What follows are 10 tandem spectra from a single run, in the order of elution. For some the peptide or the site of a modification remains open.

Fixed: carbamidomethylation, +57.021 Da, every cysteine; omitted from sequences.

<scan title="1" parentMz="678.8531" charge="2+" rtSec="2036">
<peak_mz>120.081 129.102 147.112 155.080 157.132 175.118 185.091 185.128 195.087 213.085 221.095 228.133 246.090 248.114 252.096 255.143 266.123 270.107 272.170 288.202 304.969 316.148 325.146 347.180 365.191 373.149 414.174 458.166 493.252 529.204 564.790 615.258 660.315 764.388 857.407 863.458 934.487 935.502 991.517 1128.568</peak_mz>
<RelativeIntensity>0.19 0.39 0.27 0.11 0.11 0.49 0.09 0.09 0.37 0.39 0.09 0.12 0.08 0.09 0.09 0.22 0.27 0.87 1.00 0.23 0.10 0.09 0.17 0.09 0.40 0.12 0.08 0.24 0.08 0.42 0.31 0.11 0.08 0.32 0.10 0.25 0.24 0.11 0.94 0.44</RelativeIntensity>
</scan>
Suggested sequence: VQHGAVYSLEPR via the M+1 peak - almost certain, 99%
Annotation:
| m/z | ion |
|---|---|
| 175.118 | y1 |
| 195.087 | int. HG |
| 228.133 | b2 |
| 255.143 | y2-NH3 |
| 266.123 | int. QH |
| 272.170 | y2 |
| 347.180 | b3-H2O |
| 365.191 | b3 |
| 493.252 | b5 |
| 564.790 | y10(2+) |
| 764.388 | y6 |
| 863.458 | y7 |
| 934.487 | y8 |
| 991.517 | y9 |
| 1128.568 | y10 |

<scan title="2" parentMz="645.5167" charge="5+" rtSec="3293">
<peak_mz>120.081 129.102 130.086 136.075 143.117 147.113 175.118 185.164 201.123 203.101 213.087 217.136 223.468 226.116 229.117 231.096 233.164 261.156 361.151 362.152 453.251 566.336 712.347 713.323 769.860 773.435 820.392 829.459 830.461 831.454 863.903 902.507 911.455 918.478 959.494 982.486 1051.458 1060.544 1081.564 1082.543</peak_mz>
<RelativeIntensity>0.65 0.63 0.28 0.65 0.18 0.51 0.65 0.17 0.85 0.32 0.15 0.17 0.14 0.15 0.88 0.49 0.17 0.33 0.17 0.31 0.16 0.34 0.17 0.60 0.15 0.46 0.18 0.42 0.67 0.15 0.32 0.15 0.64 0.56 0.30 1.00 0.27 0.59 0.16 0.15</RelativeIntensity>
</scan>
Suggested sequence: RPQAITEDAVATSGVSTLSSTVSHDSQNAHR via the M+1 peak - highly likely, 90%
Annotation:
| m/z | ion |
|---|---|
| 175.118 | y1 |
| 453.251 | b4 |
| 566.336 | b5 |
| 712.347 | y6 |
| 713.323 | y13(2+) |
| 769.860 | y14(2+) |
| 820.392 | y15(2+) |
| 863.903 | y16(2+) |
| 911.455 | b8 |
| 982.486 | b9 |
| 1051.458 | y9 |
| 1081.564 | b10 |

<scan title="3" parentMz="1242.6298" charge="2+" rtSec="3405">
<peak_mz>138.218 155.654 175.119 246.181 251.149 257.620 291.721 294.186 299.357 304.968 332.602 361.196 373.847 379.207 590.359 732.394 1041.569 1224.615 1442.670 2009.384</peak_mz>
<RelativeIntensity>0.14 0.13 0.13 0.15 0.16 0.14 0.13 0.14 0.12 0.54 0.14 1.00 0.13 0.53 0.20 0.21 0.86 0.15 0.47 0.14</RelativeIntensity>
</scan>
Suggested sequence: HLQPTPEPQSPTEPPAWGSSIVK via the M+1 peak - about even, 60%; else something unlisted - about even, 40%
Annotation:
| m/z | ion |
|---|---|
| 246.181 | y2 |
| 251.149 | b2 |
| 361.196 | b3-H2O |
| 379.207 | b3 |
| 1041.569 | y10 |
| 1442.670 | b13 |

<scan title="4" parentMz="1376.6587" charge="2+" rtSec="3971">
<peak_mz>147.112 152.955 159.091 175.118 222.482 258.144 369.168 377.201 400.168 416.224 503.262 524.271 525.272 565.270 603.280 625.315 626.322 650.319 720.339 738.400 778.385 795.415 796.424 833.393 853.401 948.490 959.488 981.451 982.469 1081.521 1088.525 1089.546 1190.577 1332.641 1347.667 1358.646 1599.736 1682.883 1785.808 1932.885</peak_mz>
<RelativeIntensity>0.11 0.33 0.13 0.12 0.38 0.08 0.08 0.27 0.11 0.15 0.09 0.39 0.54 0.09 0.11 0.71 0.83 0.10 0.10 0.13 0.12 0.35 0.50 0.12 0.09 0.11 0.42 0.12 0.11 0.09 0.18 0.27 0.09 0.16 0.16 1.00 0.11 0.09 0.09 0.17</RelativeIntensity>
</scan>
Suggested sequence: VPTTASYVFDAHDGEVNAVQFSPGSR via the M+1 peak - highly likely, 90%
Annotation:
| m/z | ion |
|---|---|
| 175.118 | y1 |
| 416.224 | y4 |
| 503.262 | y5 |
| 650.319 | y6 |
| 778.385 | y7 |
| 948.490 | y9 |
| 1081.521 | b10 |
| 1347.667 | y13 |
| 1599.736 | y15 |
| 1785.808 | y17 |
| 1932.885 | y18 |

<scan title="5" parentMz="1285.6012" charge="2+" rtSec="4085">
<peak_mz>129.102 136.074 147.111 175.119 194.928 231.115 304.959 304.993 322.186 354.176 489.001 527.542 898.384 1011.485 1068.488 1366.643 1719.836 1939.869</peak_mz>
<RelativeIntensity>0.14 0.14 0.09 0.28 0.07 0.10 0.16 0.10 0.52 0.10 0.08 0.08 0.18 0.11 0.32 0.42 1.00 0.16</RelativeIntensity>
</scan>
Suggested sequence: VMGNDLGYPQQGQLGLSSGETDFR via the M+1 peak - highly likely, 90%
Annotation:
| m/z | ion |
|---|---|
| 136.074 | immonium Y |
| 175.119 | y1 |
| 231.115 | b2 |
| 322.186 | y2 |
| 354.176 | int. PQQ |
| 898.384 | y8 |
| 1011.485 | y9 |
| 1068.488 | y10 |
| 1366.643 | y13 |
| 1719.836 | y16 |

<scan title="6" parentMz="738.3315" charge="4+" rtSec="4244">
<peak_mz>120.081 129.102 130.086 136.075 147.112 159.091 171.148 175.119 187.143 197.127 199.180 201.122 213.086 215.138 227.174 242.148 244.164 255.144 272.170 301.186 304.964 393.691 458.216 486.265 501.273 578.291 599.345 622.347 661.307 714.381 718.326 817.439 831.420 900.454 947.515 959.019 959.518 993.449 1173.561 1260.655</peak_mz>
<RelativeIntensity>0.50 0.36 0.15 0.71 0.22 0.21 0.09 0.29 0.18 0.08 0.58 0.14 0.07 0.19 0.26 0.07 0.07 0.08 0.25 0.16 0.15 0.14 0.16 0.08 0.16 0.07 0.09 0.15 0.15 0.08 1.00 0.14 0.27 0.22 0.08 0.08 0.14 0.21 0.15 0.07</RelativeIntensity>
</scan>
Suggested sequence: TTQLTQYLHEDGYTDYGMIGCTQPR via the M+2 peak - highly likely, 90%
Annotation:
| m/z | ion |
|---|---|
| 136.075 | immonium Y |
| 175.119 | y1 |
| 255.144 | y2-NH3 |
| 272.170 | y2 |
| 501.273 | y4 |
| 661.307 | y5 |
| 718.326 | y6 |
| 831.420 | y7 |

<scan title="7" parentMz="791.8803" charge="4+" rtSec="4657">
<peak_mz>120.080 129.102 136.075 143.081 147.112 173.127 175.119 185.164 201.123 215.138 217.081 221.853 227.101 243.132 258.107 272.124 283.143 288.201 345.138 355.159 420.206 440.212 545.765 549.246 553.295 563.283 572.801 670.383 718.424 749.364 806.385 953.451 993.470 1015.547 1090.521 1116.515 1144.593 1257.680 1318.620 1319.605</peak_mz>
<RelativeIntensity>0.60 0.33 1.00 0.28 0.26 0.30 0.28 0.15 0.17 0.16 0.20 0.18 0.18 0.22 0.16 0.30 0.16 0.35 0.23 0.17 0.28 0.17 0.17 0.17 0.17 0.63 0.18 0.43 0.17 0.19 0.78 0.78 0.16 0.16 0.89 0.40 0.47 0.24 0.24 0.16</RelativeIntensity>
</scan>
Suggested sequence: AAELSVVSTSVISEQSEQPMPGMLEPSMTK via the M+1 peak - highly likely, 85%; else something unlisted - less likely, 15%
Annotation:
| m/z | ion |
|---|---|
| 129.102 | y1-H2O |
| 143.081 | b2 |
| 147.112 | y1 |
| 272.124 | b3 |
| 345.138 | int. SEQ |
| 355.159 | int. EQP |
| 545.765 | y10(2+) |
| 553.295 | b6-H2O |
| 563.283 | y5 |
| 993.470 | y9 |
| 1090.521 | y10 |
| 1318.620 | y12 |

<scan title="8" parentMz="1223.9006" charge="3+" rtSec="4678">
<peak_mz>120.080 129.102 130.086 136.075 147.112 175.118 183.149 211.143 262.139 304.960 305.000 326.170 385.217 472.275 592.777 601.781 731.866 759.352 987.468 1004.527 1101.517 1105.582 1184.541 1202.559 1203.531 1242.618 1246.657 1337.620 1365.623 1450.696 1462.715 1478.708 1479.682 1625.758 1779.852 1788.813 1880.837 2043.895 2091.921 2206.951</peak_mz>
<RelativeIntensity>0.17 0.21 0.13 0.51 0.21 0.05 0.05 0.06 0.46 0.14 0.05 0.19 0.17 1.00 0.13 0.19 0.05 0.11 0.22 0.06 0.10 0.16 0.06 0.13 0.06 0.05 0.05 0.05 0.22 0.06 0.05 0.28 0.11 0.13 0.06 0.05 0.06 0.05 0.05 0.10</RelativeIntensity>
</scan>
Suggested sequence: RLDSTGELDNTYIFYTSDN[+0.9840]GYHTGQFSLPIDK via the M+1 peak - highly likely, 90%
Annotation:
| m/z | ion |
|---|---|
| 120.080 | immonium F |
| 129.102 | y1-H2O |
| 130.086 | y1-NH3 |
| 136.075 | immonium Y |
| 147.112 | y1 |
| 183.149 | int. LP-CO |
| 211.143 | int. LP |
| 262.139 | y2 |
| 326.170 | int. PID |
| 385.217 | b3 |
| 472.275 | y4 |
| 592.777 | b11-H2O(2+) |
| 601.781 | b11(2+) |
| 731.866 | y13(2+) |
| 759.352 | b7 |
| 987.468 | b9 |
| 1004.527 | y9 |
| 1101.517 | b10 |
| 1105.582 | y10 |
| 1184.541 | b11-H2O |
| 1202.559 | b11 |
| 1242.618 | y11 |
| 1337.620 | a12 |
| 1365.623 | b12 |
| 1462.715 | y13 |
| 1478.708 | b13 |
| 1625.758 | b14 |
| 1779.852 | y16 |
| 1788.813 | b15 |
| 1880.837 | y17 |
| 2043.895 | y18 |
| 2091.921 | b18 |
| 2206.951 | b19 |

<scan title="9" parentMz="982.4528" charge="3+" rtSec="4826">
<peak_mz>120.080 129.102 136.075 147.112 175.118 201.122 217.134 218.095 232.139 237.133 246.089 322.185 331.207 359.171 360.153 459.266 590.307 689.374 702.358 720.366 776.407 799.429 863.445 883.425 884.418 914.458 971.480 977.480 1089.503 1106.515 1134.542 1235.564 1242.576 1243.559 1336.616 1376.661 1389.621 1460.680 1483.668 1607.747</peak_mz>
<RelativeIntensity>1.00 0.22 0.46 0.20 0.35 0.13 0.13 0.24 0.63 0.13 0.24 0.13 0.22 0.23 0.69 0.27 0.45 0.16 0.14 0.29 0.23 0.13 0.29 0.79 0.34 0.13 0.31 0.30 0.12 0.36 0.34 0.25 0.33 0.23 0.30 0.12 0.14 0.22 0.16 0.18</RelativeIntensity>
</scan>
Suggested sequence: HVGPETVYPFDFAFTEENSSVMQVGR via the M+2 peak - almost certain, 99%
Annotation:
| m/z | ion |
|---|---|
| 120.080 | immonium F |
| 136.075 | immonium Y |
| 175.118 | y1 |
| 201.122 | int. TV |
| 232.139 | y2 |
| 237.133 | b2 |
| 331.207 | y3 |
| 359.171 | int. VMQ |
| 360.153 | int. PFD |
| 459.266 | y4 |
| 590.307 | y5 |
| 689.374 | y6 |
| 702.358 | b7-H2O |
| 720.366 | b7 |
| 776.407 | y7 |
| 863.445 | y8 |
| 883.425 | b8 |
| 977.480 | y9 |
| 1089.503 | y10-NH3 |
| 1106.515 | y10 |
| 1235.564 | y11 |
| 1242.576 | b11 |
| 1336.616 | y12 |
| 1460.680 | b13 |
| 1483.668 | y13 |
| 1607.747 | b14 |

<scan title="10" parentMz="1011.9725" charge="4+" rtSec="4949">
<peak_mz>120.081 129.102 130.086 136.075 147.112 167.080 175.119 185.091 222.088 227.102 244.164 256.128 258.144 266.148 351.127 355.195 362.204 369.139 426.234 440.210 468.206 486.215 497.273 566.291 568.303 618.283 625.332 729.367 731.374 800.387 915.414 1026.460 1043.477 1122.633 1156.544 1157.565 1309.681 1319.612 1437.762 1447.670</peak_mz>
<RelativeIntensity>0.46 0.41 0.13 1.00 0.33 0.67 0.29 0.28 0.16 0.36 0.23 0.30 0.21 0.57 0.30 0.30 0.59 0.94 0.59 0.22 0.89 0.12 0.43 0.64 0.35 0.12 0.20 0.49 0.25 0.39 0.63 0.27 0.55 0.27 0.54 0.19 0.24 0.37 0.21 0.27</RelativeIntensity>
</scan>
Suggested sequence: DSPSVPEPEGSQSNDELVKQEMLVQYLQDAYGFSQK via the M+2 peak - highly likely, 85%; else something unlisted - less likely, 15%
Annotation:
| m/z | ion |
|---|---|
| 120.081 | immonium F |
| 129.102 | y1-H2O |
| 130.086 | y1-NH3 |
| 136.075 | immonium Y |
| 147.112 | y1 |
| 167.080 | int. SP-H2O |
| 185.091 | int. SP |
| 227.102 | int. PE |
| 258.144 | y2-NH3 |
| 362.204 | y3 |
| 369.139 | b4-H2O |
| 468.206 | b5-H2O |
| 486.215 | b5 |
| 566.291 | y5 |
| 800.387 | y7 |
| 915.414 | y8 |
| 1026.460 | y9-NH3 |
| 1043.477 | y9 |
| 1156.544 | y10 |
| 1319.612 | y11 |
| 1447.670 | y12 |

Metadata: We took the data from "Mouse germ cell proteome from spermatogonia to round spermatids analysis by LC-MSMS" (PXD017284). The sample under study is from Mus musculus. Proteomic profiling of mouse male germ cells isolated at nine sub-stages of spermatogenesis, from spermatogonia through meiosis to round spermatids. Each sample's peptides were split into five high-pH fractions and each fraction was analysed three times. Experimental condition: material: male germ cells; fraction: fraction 2. Digestion enzyme: trypsin. The instrument was Q Exactive HF, and the fragmentation method was HCD.